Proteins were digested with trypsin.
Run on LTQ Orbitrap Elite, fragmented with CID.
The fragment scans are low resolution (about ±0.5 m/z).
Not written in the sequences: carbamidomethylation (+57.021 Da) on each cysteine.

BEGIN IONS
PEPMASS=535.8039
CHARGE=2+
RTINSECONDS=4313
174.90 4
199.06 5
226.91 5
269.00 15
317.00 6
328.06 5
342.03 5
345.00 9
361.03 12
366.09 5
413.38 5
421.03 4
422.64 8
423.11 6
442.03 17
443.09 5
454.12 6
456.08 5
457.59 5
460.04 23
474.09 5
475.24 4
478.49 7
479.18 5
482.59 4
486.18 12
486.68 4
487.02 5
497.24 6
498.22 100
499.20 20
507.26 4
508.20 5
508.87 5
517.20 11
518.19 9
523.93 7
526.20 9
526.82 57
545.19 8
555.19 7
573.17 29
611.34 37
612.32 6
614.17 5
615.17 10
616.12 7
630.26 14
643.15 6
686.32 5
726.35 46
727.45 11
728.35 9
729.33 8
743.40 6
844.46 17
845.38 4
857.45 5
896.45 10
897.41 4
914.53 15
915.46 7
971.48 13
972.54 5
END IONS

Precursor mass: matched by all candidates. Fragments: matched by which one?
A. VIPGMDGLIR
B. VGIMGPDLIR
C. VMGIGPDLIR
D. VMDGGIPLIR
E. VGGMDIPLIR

Option: E; peptide: VGGMDIPLIR. Ion types: b and y; matched: 6 for A, 7 for B, 6 for C, 9 for D and 13 for E.

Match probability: 99%
Assigned peaks:
- y4, 498.22
- precursor-H2O 2+, 526.82
- y6, 726.35
- y5, 611.34
- b6, 573.17
- b5, 460.04
- y4 13C, 499.20
- b5-H2O, 442.03
- y8, 914.53
- y9, 971.48
- y9 2+, 486.18
- y6 13C, 727.45
- b9, 896.45
- b4, 345.00
- a6, 545.19
- b6-H2O, 555.19
- y8 13C, 915.46
- y5 13C, 612.32
- a4, 317.00
- b5-H2O 13C, 443.09
- y7, 857.45
- y9 13C, 972.54
- y1, 174.90